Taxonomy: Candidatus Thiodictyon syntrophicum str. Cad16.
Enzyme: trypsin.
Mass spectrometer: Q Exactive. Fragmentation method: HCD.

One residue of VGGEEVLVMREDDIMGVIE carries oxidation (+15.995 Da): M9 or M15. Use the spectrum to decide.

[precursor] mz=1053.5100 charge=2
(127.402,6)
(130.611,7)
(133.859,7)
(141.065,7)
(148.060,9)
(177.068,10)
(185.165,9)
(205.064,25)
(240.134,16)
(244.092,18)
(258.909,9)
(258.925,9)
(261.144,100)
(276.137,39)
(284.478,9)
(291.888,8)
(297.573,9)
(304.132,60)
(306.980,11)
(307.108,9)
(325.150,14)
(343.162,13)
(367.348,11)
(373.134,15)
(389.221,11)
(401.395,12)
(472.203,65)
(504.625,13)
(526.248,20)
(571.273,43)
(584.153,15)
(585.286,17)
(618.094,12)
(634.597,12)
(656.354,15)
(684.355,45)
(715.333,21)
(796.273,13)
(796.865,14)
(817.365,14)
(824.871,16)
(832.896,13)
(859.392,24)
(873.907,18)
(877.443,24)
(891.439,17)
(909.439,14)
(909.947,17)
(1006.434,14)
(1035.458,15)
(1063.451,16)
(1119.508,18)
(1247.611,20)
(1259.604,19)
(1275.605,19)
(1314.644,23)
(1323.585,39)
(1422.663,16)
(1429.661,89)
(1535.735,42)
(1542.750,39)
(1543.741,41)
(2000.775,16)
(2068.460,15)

The peptide is VGGEEVLVMREDDIM(ox)GVIE; the site is M15. Agreement with b12 at 1314.644, b13 at 1429.661 and b14 at 1542.750 is found for M15 but not for M9.

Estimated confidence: secure, 99%
Assigned peaks: y1 148.060, y2 261.144, y11 1323.585, y12 1422.663, y13 1535.735, b4 343.162, b5 472.203, b6 571.273, b7 684.355, b12 1314.644, b13 1429.661, b13^2 715.333, b14 1542.750, b16^2 873.907, b4-18 325.150, internal-M(ox)G-28 177.068, internal-M(ox)G 205.064, internal-GGE 244.092, internal-M(ox)GV 304.132, internal-GGEE 373.134, b14 M+1 1543.741